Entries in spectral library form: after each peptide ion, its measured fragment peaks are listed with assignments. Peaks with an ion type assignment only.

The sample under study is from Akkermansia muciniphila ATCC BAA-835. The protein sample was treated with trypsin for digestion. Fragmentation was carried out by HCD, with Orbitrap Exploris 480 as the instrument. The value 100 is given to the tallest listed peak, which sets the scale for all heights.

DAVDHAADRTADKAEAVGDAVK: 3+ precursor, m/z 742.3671
110.071,18.9% [H immonium] 129.102,42.0% [y1-18] 130.086,31.3% [y1-17] 147.113,76.8% [y1] 159.076,22.5% [a2] 187.071,40.8% [b2]
246.181,21.0% [y2] 286.140,13.4% [b3] 317.218,41.8% [y3] 489.267,24.5% [y5] 494.280,14.5% [y10(2+)] 510.231,22.5% [a5]
538.226,30.4% [b5] 588.339,13.9% [y6] 619.773,64.9% [b12(2+)] 647.321,55.6% [y19(3+)] 659.372,21.3% [y7] 680.342,47.3% [y20(3+)]
683.821,45.5% [b13(2+)] 704.021,43.1% [y21(3+)] 710.334,11.4% [b14-18(2+)] 715.883,33.1% [y14(2+)] 719.341,27.0% [b14(2+)] 736.362,84.8% [parent-18(3+)]
783.864,26.7% [b15(2+)] 788.412,31.0% [y8] 795.321,19.0% [b8] 808.916,54.9% [y16(2+)] 819.379,27.5% [b16(2+)] 844.435,88.4% [y17(2+)]
859.452,36.3% [y9] 868.914,28.9% [b17(2+)] 897.425,27.7% [b18(2+)] 912.966,71.3% [y18(2+)] 954.939,62.6% [b19(2+)] 970.477,100.0% [y19(2+)]
987.549,37.2% [y10] 990.457,67.6% [b20(2+)] 1020.016,14.2% [y20(2+)] 1039.993,50.6% [b21(2+)] 1238.537,15.7% [b12]
Certainty: almost certain, 99%

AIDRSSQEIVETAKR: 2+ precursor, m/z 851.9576
112.087,1.8% [R-17 immonium] 157.134,4.5% [a2] 175.119,58.7% [y1] 185.129,2.4% [b2] 286.189,2.4% [y2-17] 303.215,1.8% [y2]
357.223,1.6% [y3-17] 374.251,2.5% [y3] 439.228,1.6% [b4-17] 456.259,7.1% [b4] 458.272,2.5% [y4-17] 475.298,21.6% [y4]
543.287,2.3% [b5] 604.341,4.1% [y5] 630.322,1.8% [b6] 693.873,5.0% [y12-17(2+)] 702.384,57.9% [y12(2+)] 703.407,5.1% [y6]
751.378,4.0% [y13-17(2+)] 758.378,1.8% [b7] 759.891,3.6% [y13(2+)] 816.490,10.8% [y7] 843.443,100.0% [parent-17(2+)] 887.426,10.6% [b8]
945.539,4.4% [y8] 1000.518,4.4% [b9] 1073.594,3.8% [y9] 1099.572,5.0% [b10] 1160.625,5.9% [y10] 1228.621,19.7% [b11]
1247.660,12.6% [y11] 1329.668,2.4% [b12] 1400.715,4.6% [b13] 1528.795,37.2% [b14]
Certainty: almost certain, 99%

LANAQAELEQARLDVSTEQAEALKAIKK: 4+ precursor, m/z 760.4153
101.071,20.4% [Q immonium] 129.102,100.0% [y1-18] 147.113,31.6% [y1] 157.134,56.7% [a2] 158.092,24.3% [int. AN-28] 185.128,57.3% [b2]
186.087,31.8% [int. AN] 200.103,16.9% [int. AQ] 257.124,16.9% [int. ANA] 275.207,14.3% [y2] 299.171,49.8% [b3] 342.216,12.0% [a4]
370.208,29.5% [b4] 700.384,12.7% [y13-17(2+)] 743.415,18.9% [y20(3+)] 771.546,19.6% [y7] 781.109,24.3% [y21(3+)] 824.125,44.9% [y22(3+)]
847.805,97.5% [y23(3+)] 890.490,58.1% [y24(3+)] 900.595,28.8% [y8] 914.166,30.9% [y25(3+)] 914.503,61.6% [y25(3+) isotope] 952.186,27.0% [y26(3+)]
971.629,28.4% [y9] 975.854,13.1% [y27(3+)] 1099.681,15.5% [y10] 1114.622,12.3% [y20(2+)] 1171.167,17.0% [y21(2+)] 1235.670,16.1% [y22(2+)]
1271.203,23.3% [y23(2+)] 1290.645,74.6% [b24(2+)]
Certainty: almost certain, 99%

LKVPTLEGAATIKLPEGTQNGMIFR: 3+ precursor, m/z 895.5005
175.119,2.7% [y1] 199.108,3.7% [int. PT] 242.186,49.9% [b2] 323.244,13.1% [b3-18] 324.227,4.8% [b3-17] 341.255,55.4% [b3]
441.234,4.9% [int. PTLE] 569.295,3.5% [int. PTLEGA] 625.302,21.9% [y11(2+)] 681.847,5.8% [y12(2+)] 718.449,5.2% [b14(2+)] 718.949,5.2% [b14(2+) isotope]
737.382,3.6% [y6] 745.891,4.0% [y13(2+)] 782.084,11.4% [y22(3+)] 865.423,3.5% [y7] 888.480,3.1% [y16(2+)] 952.504,10.9% [y18(2+)]
1017.026,6.8% [y19(2+)] 1017.530,9.4% [y19(2+) isotope] 1023.505,12.3% [y9] 1073.584,6.2% [y20(2+)] 1081.618,5.0% [b11] 1124.094,6.6% [y21(2+)]
1152.539,4.5% [y10] 1163.611,6.1% [y22-18(2+)] 1164.120,10.2% [y22-17(2+)] 1172.621,100.0% [y22(2+)] 1194.708,10.2% [b12] 1222.157,18.7% [y23(2+)]
1249.599,73.0% [y11] 1362.688,15.8% [y12] 1490.779,10.6% [y13]
Certainty: almost certain, 99%